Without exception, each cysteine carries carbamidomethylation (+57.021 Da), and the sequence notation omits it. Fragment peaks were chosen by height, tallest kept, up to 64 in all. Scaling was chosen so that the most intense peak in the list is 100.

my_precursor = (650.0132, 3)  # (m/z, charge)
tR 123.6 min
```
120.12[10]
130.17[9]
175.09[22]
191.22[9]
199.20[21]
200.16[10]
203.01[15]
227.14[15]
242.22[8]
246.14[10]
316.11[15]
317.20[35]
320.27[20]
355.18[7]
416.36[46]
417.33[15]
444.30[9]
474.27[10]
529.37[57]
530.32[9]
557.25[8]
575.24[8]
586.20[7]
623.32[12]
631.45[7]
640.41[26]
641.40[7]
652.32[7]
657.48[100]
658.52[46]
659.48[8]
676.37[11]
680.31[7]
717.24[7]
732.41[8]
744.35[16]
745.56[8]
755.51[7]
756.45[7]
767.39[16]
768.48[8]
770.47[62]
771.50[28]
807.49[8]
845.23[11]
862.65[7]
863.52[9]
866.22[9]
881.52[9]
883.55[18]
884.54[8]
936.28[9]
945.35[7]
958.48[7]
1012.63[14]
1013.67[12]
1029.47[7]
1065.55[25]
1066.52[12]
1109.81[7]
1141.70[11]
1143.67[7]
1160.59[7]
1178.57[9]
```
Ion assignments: 175.09: y1 +R | 246.14: y2 +A | 317.20: y3 +A | 416.36: y4 +V | 529.37: y5 +L | 657.48: y6 +Q | 770.47: y7 +I | 883.55: y8 +L | 1012.63: y9 +E | 1141.70: y10 +E | 744.35: y13++ +LTM | 575.24: b6 | 676.37: b7 +T | 1065.55: b10 +MEE | 1178.57: b11 +L | 767.39: b14++ +IQL | 640.41: y6-NH3 | 316.11: b3-H2O | 444.30: b5-H2O | 557.25: b6-H2O | 1160.59: b11-H2O | 417.33: y4 isotope | 530.32: y5 isotope | 641.40: y6-NH3 isotope | 658.52: y6 isotope | 771.50: y7 isotope | 884.54: y8 isotope | 1066.52: b10 isotope
First choice: TTMAGLTMEELIQLVAAR (prob. 99%)
Modifications: none
Elemental formula: C83H146N22O27S2
Calculated mass: 1947.0169 Da
Intensity explained: 66%
Bond coverage: 13 of 17
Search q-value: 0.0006
Protein's organism: Homo sapiens
Observed mass: 1947.018 Da
Order not fixed by the main ion series: T1-G5

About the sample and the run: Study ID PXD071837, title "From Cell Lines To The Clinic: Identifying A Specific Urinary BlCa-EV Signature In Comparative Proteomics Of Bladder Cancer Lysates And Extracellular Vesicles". Material from Homo sapiens was analysed. Proteins were digested with trypsin. Setup: Orbitrap Eclipse, HCD. Fragment masses are of low resolution, good to about 0.5 m/z.